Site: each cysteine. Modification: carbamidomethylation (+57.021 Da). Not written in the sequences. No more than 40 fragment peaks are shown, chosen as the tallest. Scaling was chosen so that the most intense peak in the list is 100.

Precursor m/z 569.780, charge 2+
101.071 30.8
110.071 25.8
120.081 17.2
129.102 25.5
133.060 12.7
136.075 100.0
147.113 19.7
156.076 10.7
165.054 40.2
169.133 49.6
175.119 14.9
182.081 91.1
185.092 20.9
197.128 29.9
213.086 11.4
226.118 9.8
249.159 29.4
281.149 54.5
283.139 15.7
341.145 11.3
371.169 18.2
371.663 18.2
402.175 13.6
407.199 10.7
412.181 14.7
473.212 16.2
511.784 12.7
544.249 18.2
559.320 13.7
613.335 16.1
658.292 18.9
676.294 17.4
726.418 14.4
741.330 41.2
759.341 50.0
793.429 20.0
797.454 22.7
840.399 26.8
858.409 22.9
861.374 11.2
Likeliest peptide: YTHAANTVVY [confident, 99%]
Mods: none | Intensity explained: 51% | Bonds covered: 7 of 9 | Protein: WD repeat-containing protein 82 (WDR82, Q6UXN9) | Protein positions: 71-80 | Species: Homo sapiens | Measured neutral mass: 1137.545 Da | Stretches of unproven order: Y1-H3
Labelled peaks: 110.071 immonium H, 136.075 immonium Y, 182.081 y1, 281.149 y2, 371.169 b7-H2O^2+, 371.663 b7-NH3^2+, 402.175 b3, 473.212 b4, 544.249 b5, 658.292 b6, 741.330 b7-H2O, 759.341 b7, 840.399 b8-H2O, 858.409 b8

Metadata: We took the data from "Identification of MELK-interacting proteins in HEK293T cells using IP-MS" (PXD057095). Species: Homo sapiens. Conditions of this sample: strain: HEK293T; material: cell lysate; extract: anti-FLAG immunoprecipitate, 3×FLAG peptide eluate; time: 48 h after transfection. The protein sample was treated with trypsin for digestion. Instrument and fragmentation method: Q Exactive HF, HCD.